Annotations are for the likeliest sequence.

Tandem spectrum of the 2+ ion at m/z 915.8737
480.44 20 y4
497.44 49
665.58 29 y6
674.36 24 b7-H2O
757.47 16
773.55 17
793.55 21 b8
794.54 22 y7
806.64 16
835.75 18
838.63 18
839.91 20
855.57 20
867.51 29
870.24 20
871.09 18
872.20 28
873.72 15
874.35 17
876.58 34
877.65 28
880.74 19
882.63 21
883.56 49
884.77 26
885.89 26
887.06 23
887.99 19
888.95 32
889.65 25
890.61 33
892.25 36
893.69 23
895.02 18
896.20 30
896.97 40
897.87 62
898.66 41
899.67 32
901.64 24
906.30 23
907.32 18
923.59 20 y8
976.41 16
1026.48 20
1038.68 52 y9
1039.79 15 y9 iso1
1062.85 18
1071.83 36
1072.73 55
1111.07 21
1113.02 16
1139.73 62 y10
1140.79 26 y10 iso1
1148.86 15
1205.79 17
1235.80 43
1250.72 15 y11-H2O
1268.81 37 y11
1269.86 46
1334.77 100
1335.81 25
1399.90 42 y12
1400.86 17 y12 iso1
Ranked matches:
1) SGGTEMETDEENADAFK - very high, 99%
Modified residues: none
Formula: C73H111N19O34S
Theoretical neutral mass: 1829.7262 Da
Mass error: +3.7 ppm
Intensity explained: 22%
Bond coverage: 8 of 16
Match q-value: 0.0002
Residues the ladder does not order: S1-E5, N12-A13, D14-K17

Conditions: The sample material stems from Selaginella moellendorffii. Co-fractionation mass spectrometry of a native protein extract from the spike moss Selaginella moellendorffii to discover conserved protein complexes. One extract from green tissue was separated by size exclusion chromatography and by a triple-column ion exchange series, and each fraction was analysed by LC-MS/MS. The sample: run type: fraction series; material: green tissue; extract: native protein extract, size exclusion chromatography; fraction: SEC fraction 05. Digestion: trypsin. Spectra from Orbitrap Fusion Lumos. MS2 resolution: low (0.5 m/z tolerance).